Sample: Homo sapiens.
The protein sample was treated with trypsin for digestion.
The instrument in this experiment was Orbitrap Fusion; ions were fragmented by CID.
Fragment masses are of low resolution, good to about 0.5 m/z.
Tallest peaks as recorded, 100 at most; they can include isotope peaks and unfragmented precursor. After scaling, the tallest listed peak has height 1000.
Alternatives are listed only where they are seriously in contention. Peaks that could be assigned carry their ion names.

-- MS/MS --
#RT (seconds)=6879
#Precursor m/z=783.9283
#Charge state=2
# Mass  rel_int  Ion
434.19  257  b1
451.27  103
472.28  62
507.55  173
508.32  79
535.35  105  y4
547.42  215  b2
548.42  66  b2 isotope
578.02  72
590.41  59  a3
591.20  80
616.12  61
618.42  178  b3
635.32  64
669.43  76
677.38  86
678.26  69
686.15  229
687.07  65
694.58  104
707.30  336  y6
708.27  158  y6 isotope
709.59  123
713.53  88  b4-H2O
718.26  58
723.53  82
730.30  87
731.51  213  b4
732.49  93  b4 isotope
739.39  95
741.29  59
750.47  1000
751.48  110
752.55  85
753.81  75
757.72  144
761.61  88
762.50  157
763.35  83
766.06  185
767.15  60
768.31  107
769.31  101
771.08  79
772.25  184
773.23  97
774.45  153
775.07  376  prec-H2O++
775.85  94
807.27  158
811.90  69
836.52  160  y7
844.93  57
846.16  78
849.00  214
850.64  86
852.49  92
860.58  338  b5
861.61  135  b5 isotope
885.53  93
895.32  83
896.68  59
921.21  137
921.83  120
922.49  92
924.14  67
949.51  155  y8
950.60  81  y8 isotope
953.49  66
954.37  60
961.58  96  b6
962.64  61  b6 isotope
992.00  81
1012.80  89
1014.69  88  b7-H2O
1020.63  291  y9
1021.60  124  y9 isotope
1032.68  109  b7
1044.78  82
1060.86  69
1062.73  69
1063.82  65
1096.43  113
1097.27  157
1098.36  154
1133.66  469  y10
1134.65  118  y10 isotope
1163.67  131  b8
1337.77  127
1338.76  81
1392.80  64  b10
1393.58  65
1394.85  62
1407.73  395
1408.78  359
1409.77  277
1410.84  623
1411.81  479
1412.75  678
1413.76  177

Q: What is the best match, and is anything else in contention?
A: [TMTpro]-EIALETAMTQR (0.99)